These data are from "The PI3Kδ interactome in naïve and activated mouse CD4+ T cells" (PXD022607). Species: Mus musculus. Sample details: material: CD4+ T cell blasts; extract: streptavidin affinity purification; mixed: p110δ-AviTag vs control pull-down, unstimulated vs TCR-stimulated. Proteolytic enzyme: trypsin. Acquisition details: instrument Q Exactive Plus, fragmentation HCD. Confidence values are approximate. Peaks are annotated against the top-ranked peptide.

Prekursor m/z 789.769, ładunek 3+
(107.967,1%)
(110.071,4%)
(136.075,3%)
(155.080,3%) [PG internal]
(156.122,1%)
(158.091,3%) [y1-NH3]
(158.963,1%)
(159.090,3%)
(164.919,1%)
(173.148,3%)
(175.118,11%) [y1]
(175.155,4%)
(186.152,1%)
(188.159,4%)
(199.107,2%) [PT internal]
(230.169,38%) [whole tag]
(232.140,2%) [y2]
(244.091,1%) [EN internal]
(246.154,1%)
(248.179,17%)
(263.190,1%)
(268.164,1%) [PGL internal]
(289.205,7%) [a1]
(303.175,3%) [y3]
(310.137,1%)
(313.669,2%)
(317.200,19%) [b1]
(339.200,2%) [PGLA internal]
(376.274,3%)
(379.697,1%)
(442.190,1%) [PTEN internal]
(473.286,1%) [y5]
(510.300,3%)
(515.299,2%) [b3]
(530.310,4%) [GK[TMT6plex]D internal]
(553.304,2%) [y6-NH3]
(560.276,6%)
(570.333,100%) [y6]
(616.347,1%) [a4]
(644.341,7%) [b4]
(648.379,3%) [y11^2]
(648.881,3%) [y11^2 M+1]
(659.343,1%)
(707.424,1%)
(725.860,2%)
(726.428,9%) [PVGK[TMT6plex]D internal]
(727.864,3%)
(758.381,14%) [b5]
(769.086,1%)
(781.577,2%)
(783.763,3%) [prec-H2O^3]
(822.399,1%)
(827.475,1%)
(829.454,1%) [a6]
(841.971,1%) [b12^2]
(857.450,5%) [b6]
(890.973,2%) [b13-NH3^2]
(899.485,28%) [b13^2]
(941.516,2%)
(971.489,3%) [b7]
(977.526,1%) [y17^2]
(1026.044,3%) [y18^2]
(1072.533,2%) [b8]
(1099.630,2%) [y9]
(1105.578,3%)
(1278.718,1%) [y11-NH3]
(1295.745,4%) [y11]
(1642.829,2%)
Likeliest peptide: [TMT6plex]-SPTENVNTPVGK[TMT6plex]DPGLAGR
Confidence: confident, 99%
Mods: a TMT 6/10/11-plex tag on the N-terminus and a TMT 6/10/11-plex tag on K12
Intensity explained: 78%
Backbone bonds with an ion: 15 of 18
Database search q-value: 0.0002
From protein: MAP kinase-activating death domain protein (Madd, Q80U28)
Observed mass: 2366.285 Da
Residues the ladder does not order: P9-V10, G11-K12, G15-L16